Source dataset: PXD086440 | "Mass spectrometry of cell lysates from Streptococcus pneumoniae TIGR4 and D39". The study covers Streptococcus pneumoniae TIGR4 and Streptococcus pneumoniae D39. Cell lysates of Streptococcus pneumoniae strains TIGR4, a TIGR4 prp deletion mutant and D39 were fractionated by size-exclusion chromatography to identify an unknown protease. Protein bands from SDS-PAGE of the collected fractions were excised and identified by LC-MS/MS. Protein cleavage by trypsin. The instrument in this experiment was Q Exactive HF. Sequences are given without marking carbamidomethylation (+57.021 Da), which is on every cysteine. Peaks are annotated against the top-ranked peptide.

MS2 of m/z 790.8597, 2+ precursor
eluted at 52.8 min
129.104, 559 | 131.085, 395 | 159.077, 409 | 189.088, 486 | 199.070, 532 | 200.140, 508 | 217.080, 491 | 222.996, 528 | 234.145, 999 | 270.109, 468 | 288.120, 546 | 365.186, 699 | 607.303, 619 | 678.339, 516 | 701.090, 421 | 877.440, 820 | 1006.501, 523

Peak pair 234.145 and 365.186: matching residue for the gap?
The two peaks differ by 131.041; this matches methionine (M), residue mass 131.040.

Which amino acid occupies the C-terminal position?
It is lysine (K).

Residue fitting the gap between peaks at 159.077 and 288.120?
A difference of 129.043 is observed; it matches glutamate (E), residue mass 129.043.

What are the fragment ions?
129.104 -> y1-H2O, 159.077 -> b2, 189.088 -> internal SE-CO, 199.070 -> internal SE-H2O, 217.080 -> internal SE, 234.145 -> y2, 270.109 -> b3-H2O, 288.120 -> b3, 365.186 -> y3, 607.303 -> y5, 678.339 -> y6, 877.440 -> y8, 1006.501 -> y9

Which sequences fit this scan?
ASETDAEAQAELMSK - 99%

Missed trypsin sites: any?
None were missed.